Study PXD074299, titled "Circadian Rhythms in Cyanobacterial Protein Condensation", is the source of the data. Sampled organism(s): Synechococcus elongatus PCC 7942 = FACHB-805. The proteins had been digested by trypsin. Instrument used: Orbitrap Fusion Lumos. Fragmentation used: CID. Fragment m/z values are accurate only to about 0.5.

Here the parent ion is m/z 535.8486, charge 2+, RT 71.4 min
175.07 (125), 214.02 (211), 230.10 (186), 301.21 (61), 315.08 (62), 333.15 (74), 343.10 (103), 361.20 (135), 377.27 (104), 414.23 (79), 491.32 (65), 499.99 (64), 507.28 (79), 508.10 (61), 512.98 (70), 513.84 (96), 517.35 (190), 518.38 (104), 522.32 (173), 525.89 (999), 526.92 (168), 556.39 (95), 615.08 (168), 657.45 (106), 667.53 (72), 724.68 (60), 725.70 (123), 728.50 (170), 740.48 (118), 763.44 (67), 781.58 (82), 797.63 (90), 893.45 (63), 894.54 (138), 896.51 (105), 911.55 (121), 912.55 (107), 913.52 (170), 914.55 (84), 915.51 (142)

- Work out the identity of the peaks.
  y1 +R 175.07; y7 657.45; y8 +A 728.50; b1 +(+229.16)-L 343.10; b2 +A 414.23; b4 +AA 556.39; b6 +IA 740.48; b7 +G 797.63; b8 +V 896.51; a1 315.08

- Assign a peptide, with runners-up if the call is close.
  (+229.16)-LAAAIAGVR
Estimated confidence: almost certain

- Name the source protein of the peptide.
  Gamma-glutamyl phosphate reductase (proA, Q31KX4), residues 79 to 87.

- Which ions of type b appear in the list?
  b1, b2, b4, b6, b7 and b8.